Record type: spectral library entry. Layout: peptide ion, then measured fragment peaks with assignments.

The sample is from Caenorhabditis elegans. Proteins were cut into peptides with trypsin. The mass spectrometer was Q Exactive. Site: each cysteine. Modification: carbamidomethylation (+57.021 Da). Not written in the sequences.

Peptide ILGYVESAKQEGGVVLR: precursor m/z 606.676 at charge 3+
129.10: 45, 136.08: 31 [Y immonium],
147.11: 22, 167.06: 12,
175.12: 10 [y1], 199.18: 73 [a2],
210.02: 12, 225.04: 32,
228.13: 11, 239.09: 61,
242.15: 24, 284.20: 10 [b3],
293.11: 8, 299.06: 24,
309.15: 6, 320.60: 8,
329.16: 14, 334.17: 6 [int LGY],
391.20: 9, 522.24: 7,
549.29: 6, 572.33: 11 [y11++],
573.32: 24, 600.39: 12 [y6],
627.85: 8 [y12-H2O++], 636.84: 24 [y12++],
678.36: 10, 682.35: 8,
686.39: 34 [y13++], 729.43: 10 [y7],
757.44: 9, 787.92: 11 [y15-NH3++],
796.42: 100 [y15++], 821.41: 11,
853.46: 35, 857.48: 27 [y8],
985.58: 21 [y9], 1025.52: 11,
1026.53: 13, 1056.63: 9 [y10],
1272.69: 10 [y12]
Confidence: 99%

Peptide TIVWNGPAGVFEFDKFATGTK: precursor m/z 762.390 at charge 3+
159.09: 20 [W immonium], 173.13: 38,
187.14: 100 [a2], 201.12: 29,
210.03: 15, 215.14: 68 [b2],
219.15: 14, 229.12: 6,
258.16: 11 [int VW-CO], 284.10: 5,
286.15: 16 [int VW], 305.18: 6 [y3],
314.21: 24 [b3], 348.19: 16,
354.21: 6, 358.16: 11,
362.17: 12, 380.16: 6,
406.23: 10 [y4], 434.21: 3,
447.26: 3, 451.23: 5,
457.22: 3 [int VWNG], 460.18: 6,
477.27: 4 [y5], 486.24: 5,
523.30: 4, 537.30: 5,
542.31: 3, 559.26: 4,
576.27: 10, 604.30: 4,
620.32: 5, 624.33: 5 [y6],
637.33: 4, 646.98: 4,
650.37: 4, 655.34: 4,
725.37: 5, 739.90: 42,
740.40: 47, 752.43: 12 [y7],
806.48: 27, 807.91: 27 [y15++],
836.42: 43 [y16++], 836.92: 57 [y16++ iso1],
893.44: 53 [y17++], 918.97: 21,
924.49: 16, 968.51: 18,
986.48: 27 [y18++], 1014.52: 15 [y9],
1036.02: 12 [y19++], 1042.54: 11,
1074.49: 12, 1110.51: 4,
1124.61: 5, 1143.56: 15 [y10],
1181.61: 15, 1238.64: 4,
1290.64: 43 [y11], 1309.66: 5,
1389.70: 4 [y12], 1446.73: 14 [y13],
1478.78: 21, 1479.80: 22,
1615.82: 4
Confidence: 99%

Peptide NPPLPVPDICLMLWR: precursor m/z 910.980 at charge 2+
136.08: 10, 169.13: 9,
183.15: 9, 184.11: 10 [a2],
210.03: 8, 212.10: 18 [b2],
250.12: 9, 292.13: 10 [b3-NH3],
308.20: 18 [int PPL], 309.16: 32 [b3],
312.69: 4, 377.22: 8,
384.59: 5, 405.21: 22 [b4-NH3],
422.24: 24 [b4], 485.91: 4,
504.32: 6 [int PPLPV], 602.30: 24 [y9++],
678.55: 5, 700.88: 6,
759.04: 6, 853.96: 41 [y14++],
854.46: 58 [y14++ iso1], 922.48: 5,
991.51: 6 [y7], 992.52: 9,
1045.54: 6, 1062.50: 6,
1080.56: 6, 1090.63: 8,
1106.55: 8 [y8], 1203.59: 48 [y9],
1208.65: 5, 1399.72: 100 [y11],
1609.85: 31 [y13]
Confidence: 99%